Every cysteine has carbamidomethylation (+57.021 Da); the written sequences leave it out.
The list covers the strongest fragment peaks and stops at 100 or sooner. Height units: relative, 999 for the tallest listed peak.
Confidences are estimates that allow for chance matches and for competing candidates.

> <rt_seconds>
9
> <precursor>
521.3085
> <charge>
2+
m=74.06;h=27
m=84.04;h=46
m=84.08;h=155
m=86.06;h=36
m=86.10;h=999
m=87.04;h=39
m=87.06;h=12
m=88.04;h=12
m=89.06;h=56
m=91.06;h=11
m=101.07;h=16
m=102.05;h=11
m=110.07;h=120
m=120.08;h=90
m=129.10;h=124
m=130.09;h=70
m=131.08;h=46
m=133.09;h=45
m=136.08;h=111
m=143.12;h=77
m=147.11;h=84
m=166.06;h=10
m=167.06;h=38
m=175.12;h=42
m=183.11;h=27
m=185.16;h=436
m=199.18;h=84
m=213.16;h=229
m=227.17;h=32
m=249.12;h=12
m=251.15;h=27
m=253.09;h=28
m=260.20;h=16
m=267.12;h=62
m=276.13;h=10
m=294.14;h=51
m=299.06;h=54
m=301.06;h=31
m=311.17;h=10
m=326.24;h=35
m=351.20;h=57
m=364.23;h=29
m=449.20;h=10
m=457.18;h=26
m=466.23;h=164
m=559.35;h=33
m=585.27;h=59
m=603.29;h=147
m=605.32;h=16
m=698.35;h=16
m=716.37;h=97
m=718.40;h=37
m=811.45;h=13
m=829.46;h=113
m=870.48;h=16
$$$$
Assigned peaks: y1 +K at 147.11; y3 +GF at 351.20; y4 +N[+0.9840] at 466.23; y5 +H at 603.29; y6 +I at 716.37; y7 +I at 829.46; b2 +VI at 213.16; b3 +I at 326.24; y1-H2O at 129.10; y1-NH3 at 130.09; y4-NH3 at 449.20; a2 at 185.16; int II-CO at 199.18; int II at 227.17; int IH at 251.15; int HN[+0.9840] at 253.09; int IIH at 364.23; int HN[+0.9840]GF at 457.18; imm(K-NH3) at 84.08; imm(L/I) at 86.10; imm(H) at 110.07; imm(F) at 120.08
Best candidate: VIIIHN[+0.9840]GFK
Reliability: 99%
Modified residues: deamidation on N6
Monoisotopic mass: 1040.6019 Da
Cleavages seen: 6 of 8
Source protein: ATP synthase gamma chain (atpG, P56082)
Residues: 176-184
Precursor neutral mass: 1040.602 Da
Order taken from the database: V1-I2, G7-F8

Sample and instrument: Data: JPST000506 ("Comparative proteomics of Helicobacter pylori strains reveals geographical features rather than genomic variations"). Experimental condition: organism: Helicobacter pylori. Enzymatic digestion was performed using trypsin.